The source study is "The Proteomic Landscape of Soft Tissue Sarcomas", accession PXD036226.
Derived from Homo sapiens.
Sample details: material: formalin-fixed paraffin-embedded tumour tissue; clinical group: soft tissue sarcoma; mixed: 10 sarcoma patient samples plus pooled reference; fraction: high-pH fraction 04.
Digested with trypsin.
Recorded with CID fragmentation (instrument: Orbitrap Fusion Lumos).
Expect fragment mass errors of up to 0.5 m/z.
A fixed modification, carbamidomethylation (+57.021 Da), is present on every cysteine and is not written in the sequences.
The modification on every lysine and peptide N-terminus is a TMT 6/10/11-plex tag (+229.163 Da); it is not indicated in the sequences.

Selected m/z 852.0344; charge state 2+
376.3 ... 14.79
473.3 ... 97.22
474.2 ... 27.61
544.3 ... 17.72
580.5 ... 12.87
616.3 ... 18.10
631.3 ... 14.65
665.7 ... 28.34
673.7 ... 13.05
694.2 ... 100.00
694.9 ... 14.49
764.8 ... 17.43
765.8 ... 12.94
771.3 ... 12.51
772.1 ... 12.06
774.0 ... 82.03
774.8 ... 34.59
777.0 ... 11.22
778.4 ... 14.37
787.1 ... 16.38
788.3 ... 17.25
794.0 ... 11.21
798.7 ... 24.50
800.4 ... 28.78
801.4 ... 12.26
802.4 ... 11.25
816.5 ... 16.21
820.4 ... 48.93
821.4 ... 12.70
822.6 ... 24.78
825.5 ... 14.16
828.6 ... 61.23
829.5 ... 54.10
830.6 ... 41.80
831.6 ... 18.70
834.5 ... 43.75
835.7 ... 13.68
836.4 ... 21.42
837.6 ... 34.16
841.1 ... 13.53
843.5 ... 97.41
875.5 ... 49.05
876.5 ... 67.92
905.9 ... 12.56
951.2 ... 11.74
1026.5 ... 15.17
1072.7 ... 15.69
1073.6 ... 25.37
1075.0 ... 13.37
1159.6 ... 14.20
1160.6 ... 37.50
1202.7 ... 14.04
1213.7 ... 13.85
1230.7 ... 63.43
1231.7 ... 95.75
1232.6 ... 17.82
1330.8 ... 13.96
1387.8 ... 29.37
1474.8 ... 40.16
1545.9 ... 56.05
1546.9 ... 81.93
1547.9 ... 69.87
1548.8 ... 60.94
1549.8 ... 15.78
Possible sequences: {"SGPKPFSAPK": 0.99}
Modifications: only the fixed ones
Theoretical neutral mass: 1702.0386 Da
Explained intensity: 28%
Backbone bonds with an ion: 8 of 9
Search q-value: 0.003
Protein's organism: Homo sapiens
Stretches of unproven order: P3-K4
Peak labels:
y1 376.3
y2 473.3
y2 13C 474.2
y3 544.3
b7++ 580.5
y4 631.3
y8++ 665.7
y9++ 694.2
y5 778.4
a4 800.4
b4 828.6
y6 875.5
b6 1072.7
b7 1159.6
b8-NH3 1213.7
b8 1230.7